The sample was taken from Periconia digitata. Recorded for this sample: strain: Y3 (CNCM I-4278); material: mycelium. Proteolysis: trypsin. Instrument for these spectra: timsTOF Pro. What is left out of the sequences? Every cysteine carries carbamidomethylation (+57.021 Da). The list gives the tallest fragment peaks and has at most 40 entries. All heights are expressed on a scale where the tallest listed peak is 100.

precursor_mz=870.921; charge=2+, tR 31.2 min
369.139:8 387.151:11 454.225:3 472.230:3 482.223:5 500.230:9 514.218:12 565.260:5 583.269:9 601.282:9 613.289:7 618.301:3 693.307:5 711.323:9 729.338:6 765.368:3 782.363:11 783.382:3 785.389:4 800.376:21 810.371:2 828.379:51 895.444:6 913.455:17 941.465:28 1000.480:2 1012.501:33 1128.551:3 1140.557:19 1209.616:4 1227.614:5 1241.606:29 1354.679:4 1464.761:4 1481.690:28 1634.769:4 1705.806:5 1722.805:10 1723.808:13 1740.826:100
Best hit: EEQITQALSQVEAHAS [99%]
Modified residues: none
Cleavages seen: 9 of 15
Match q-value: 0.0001
From protein: O-methyltransferase (PDIGIT_LOCUS7269, A0A9W4UE31)
Location: 11-26
Measured neutral mass: 1739.827 Da
Peptide ends: one end was not made by the enzyme
Ions assigned: b(3)-H2O = 369.139, b(3) = 387.151, b(4)-H2O = 482.223, b(4) = 500.230, y(5) = 514.218, b(5)-H2O = 583.269, b(5) = 601.282, y(6) = 613.289, b(6)-H2O = 711.323, b(6) = 729.338, b(7)-H2O = 782.363, b(7) = 800.376, y(8)-H2O = 810.371, y(8) = 828.379, b(8)-H2O = 895.444, b(8) = 913.455, y(9) = 941.465, b(9) = 1000.480, y(10) = 1012.501, b(10) = 1128.551, y(11) = 1140.557, b(11)-H2O = 1209.616, b(11) = 1227.614, y(12) = 1241.606, y(13) = 1354.679, precursor = 1740.826